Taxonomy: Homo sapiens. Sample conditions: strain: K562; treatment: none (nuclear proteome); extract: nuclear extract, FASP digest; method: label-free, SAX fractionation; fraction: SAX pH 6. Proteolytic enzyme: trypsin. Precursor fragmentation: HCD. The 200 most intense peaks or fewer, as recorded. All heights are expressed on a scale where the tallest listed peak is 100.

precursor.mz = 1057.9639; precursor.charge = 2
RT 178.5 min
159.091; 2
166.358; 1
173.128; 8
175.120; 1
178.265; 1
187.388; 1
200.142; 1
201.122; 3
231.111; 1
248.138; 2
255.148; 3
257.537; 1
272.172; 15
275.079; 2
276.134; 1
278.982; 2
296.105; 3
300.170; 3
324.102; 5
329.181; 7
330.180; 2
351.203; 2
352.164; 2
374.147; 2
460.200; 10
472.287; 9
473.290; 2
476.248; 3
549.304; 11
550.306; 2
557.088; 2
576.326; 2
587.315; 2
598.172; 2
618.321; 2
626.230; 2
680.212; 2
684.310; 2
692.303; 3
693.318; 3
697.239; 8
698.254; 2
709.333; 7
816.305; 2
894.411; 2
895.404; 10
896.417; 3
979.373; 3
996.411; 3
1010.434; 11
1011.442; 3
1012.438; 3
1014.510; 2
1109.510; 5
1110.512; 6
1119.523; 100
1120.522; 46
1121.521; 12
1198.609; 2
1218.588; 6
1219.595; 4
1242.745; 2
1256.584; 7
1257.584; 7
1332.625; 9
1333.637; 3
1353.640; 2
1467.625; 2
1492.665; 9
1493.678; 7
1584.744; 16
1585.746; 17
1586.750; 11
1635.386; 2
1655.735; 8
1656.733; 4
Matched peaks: 175.12 y1, 272.17 y2, 472.29 y4, 587.32 y5, 894.41 y7, 1119.52 y9, 1218.59 y10, 1332.63 y11, 1492.67 y12, 1655.74 y13, 300.17 b2, 460.20 b3, 996.41 b7, 255.15 y2-NH3, 979.37 b7-NH3, 173.13 int SL-CO, 201.12 int SL, 248.14 int QF-CO, 275.08 int C[Carbamidomethyl]N, 276.13 int QF, 296.11 int C[Carbamidomethyl]Y-CO, 324.10 int C[Carbamidomethyl]Y, 374.15 int C[Carbamidomethyl]NV, 598.17 int C[Carbamidomethyl]YC[Carbamidomethyl]N, 159.09 imm. W, 473.29 y4 M+1, 1120.52 y9 M+1, 1121.52 y9 M+2, 1219.60 y10 M+1, 1333.64 y11 M+1, 1493.68 y12 M+1, 1656.73 y13 M+1
Putative IDs: {"WLC[Carbamidomethyl]YC[Carbamidomethyl]NVPQFC[Carbamidomethyl]DSLPR": "99%"}
Modified residues: carbamidomethylation on C3, carbamidomethylation on C5 and carbamidomethylation on C11
Precursor error: -1.9 ppm
Matched intensity: 61%
Bonds covered: 11 of 15
Protein: Histone acetyltransferase KAT2B (KAT2B, Q92831)
Location: 285-300
Species: Homo sapiens
Measured neutral mass: 2113.913 Da